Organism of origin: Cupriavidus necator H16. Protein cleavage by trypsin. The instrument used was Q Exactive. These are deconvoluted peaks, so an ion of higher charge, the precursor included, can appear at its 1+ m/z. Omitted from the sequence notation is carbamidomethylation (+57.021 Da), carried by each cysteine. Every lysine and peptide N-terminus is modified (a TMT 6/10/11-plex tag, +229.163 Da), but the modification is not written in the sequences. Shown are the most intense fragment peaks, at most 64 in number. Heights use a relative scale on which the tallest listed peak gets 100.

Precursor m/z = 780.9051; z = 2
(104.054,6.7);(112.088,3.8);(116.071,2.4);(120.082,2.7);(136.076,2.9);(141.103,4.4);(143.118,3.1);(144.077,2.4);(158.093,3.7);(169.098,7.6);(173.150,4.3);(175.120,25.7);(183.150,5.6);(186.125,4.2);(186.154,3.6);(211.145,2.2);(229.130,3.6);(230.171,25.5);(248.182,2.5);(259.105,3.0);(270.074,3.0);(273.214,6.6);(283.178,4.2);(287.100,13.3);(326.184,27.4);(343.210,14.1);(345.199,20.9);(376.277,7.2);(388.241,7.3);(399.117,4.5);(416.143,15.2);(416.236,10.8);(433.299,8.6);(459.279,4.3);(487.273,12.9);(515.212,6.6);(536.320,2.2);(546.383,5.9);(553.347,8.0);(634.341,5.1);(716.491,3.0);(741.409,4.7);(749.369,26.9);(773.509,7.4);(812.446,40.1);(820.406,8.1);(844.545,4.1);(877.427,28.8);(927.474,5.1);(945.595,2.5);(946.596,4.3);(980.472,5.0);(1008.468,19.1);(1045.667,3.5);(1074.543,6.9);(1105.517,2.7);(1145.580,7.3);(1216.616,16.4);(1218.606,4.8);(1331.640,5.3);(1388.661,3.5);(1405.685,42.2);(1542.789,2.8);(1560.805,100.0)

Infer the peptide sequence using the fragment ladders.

Precursor record: m/z 780.9051 | charge 2+ | neutral mass 1559.796 Da.

Series: y; read from: C-terminus; start: water plus a proton (19.018):
y1 175.120: +156.102 = R
y3 343.210: +168.090 = perhaps A + P (order unknown)
y5 553.347: +210.137 = perhaps L/I + P (order unknown)
y7 741.409: +188.062 = perhaps G + M, or S + T (order unknown)
y8 812.446: +71.037 = A
y9 927.474: +115.028 = D
y10 1074.543: +147.069 = F
y11 1145.580: +71.037 = A
y12 1216.616: +71.036 = A
From the last y ion to the intact peptide (MH+): 344.19 = D with the terminal +229.16

b-ion series, N-terminus onward, starting at 1.007 (a proton):
b1 345.199: +344.192 = D with the terminal +229.16
b2 416.236: +71.037 = A
b3 487.273: +71.037 = A
b4 634.341: +147.068 = F
b5 749.369: +115.028 = D
b6 820.406: +71.037 = A
b7 877.427: +57.021 = G
b8 1008.468: +131.041 = M
b9 1105.517: +97.049 = P
b10 1218.606: +113.089 = L/I
Subtracting water and the last b ion from MH+: 324.19 = residues left unassigned

That gives DAAFDAGMPL[168.090 Da]R; these steps do not settle the rest. I and L are not distinguished.

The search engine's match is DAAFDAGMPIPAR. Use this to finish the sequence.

- PA: calculated 168.090, observed 168.090
Calculated mass 1559.797 Da; observed 1559.796 Da.

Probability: 99%
Fragment matches:
  104.05 immonium M
  112.09 immonium R-NH3
  120.08 immonium F
  141.10 internal-PA-CO
  158.09 y_1-NH3
  169.10 internal-PA
  175.12 y_1
  183.15 internal-PI-CO
  211.15 internal-PI
  229.13 y_2-NH3
  230.17 cleaved tag
  326.18 y_3-NH3
  343.21 y_3
  345.20 b_1
  388.24 a_2
  416.24 b_2
  459.28 a_3
  487.27 b_3
  536.32 y_5-NH3
  553.35 y_5
  634.34 b_4
  741.41 y_7
  749.37 b_5
  812.45 y_8
  820.41 b_6
  877.43 b_7
  927.47 y_9
  980.47 a_8
  1008.47 b_8
  1074.54 y_10
  1105.52 b_9
  1145.58 y_11
  1216.62 y_12
  1218.61 b_10
  1560.81 precursor